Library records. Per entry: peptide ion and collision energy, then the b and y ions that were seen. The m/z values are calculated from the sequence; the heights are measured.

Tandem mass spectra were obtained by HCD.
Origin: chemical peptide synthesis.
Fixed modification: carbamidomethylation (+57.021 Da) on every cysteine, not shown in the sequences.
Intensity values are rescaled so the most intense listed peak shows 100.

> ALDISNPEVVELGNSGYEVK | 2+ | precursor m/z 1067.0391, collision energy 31
mz[300.155] = 100 b3+ / mz[1519.764] = 72 y14+ / mz[853.405] = 51 y8+ / mz[1194.600] = 44 y11+ / mz[1095.532] = 37 y10+ / mz[966.489] = 30 y9+
mz[185.128] = 19 b2+ / mz[682.341] = 16 y6+ / mz[1293.668] = 16 y12+ / mz[413.239] = 13 b4+ / mz[595.309] = 12 y5+ / mz[1720.839] = 12 y16+
mz[796.384] = 11 y7+ / mz[246.181] = 9 y2+ / mz[500.271] = 9 b5+ / mz[614.314] = 8 b6+ / mz[1633.807] = 8 y15+ / mz[375.224] = 7 y3+
mz[1422.711] = 7 y13+ / mz[147.113] = 6 y1+ / mz[538.287] = 5 y4+ / mz[760.386] = 5 y14++ / mz[939.478] = 4 b9+ / mz[840.410] = 3 b8+
mz[711.367] = 2 b7+

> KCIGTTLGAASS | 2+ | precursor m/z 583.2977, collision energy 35
mz[193.082] = 100 y2+ / mz[831.439] = 81 b8+ / mz[902.476] = 78 b9+ / mz[661.334] = 36 b6+ / mz[973.514] = 36 b10+ / mz[416.223] = 29 b8++
mz[106.050] = 28 y1+ / mz[402.217] = 21 b3+ / mz[774.418] = 20 b7+ / mz[264.119] = 10 y3+ / mz[451.742] = 9 b9++ / mz[289.133] = 8 b2+
mz[560.286] = 8 b5+ / mz[530.776] = 6 b11++ / mz[387.713] = 5 b7++

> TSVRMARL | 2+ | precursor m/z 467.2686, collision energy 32
mz[401.721] = 100 b7++ / mz[490.281] = 84 y4+ / mz[132.102] = 72 y1+ / mz[189.087] = 61 b2+ / mz[646.334] = 35 b6+ / mz[444.257] = 23 b4+
mz[373.229] = 19 y6++ / mz[359.240] = 18 y3+ / mz[416.745] = 11 y7++ / mz[575.297] = 11 b5+ / mz[288.203] = 5 y2+

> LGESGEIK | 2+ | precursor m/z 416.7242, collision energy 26
mz[719.357] = 100 y7+ / mz[533.293] = 28 y5+ / mz[662.336] = 27 y6+ / mz[171.113] = 22 b2+ / mz[260.197] = 15 y2+ / mz[446.261] = 9 y4+
mz[147.113] = 7 y1+ / mz[300.155] = 6 b3+ / mz[573.251] = 5 b6+ / mz[387.187] = 3 b4+ / mz[389.239] = 1 y3+